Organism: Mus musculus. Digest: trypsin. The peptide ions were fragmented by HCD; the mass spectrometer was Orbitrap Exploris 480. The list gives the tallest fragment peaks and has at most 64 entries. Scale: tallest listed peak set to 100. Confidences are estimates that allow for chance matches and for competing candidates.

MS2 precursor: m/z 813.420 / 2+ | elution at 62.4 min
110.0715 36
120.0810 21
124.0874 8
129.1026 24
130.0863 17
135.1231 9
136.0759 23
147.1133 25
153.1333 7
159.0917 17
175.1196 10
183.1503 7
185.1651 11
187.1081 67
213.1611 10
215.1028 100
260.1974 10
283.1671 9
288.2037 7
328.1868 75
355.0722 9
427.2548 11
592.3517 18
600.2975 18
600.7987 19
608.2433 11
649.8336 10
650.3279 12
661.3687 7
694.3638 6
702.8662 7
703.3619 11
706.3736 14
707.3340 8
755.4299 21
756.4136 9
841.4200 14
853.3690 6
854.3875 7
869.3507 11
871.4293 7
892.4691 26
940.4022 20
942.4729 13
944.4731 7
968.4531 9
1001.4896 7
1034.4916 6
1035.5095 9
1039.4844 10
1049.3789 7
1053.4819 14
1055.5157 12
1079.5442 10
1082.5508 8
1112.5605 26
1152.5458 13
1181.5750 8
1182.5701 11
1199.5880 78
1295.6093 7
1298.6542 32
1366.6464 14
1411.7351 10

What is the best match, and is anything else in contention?
1. DVLVSGYHYFNALK, 0.99

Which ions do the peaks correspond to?
110.0715 = Imm-H; 120.0810 = Imm-F; 129.1026 = y1-H2O; 130.0863 = y1-NH3; 136.0759 = Imm-Y; 147.1133 = y1; 185.1651 = int(VL-CO); 187.1081 = a2; 213.1611 = int(VL); 215.1028 = b2; 260.1974 = y2; 328.1868 = b3; 427.2548 = b4; 592.3517 = y5; 600.2975 = y10^2; 600.7987 = y10^2 iso1; 649.8336 = y11^2; 706.3736 = y12^2; 871.4293 = b8; 892.4691 = y7; 1034.4916 = b9; 1112.5605 = y9; 1181.5750 = b10; 1182.5701 = y10-NH3; 1199.5880 = y10; 1295.6093 = b11; 1298.6542 = y11; 1366.6464 = b12; 1411.7351 = y12

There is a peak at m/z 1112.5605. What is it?
The peak at m/z 1112.5605 is the ion y9, which here means the last 9 residues (GYHYFNALK), charge 1+.

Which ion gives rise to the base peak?
The identity of the m/z 215.1028 peak is b2: the first 2 residues (DV), charge 1+.

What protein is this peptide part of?
Sulfotransferase 2A8 (Sult2a8, Q8BGL3), residues 125 to 138.

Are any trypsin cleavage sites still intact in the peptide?
Zero missed sites.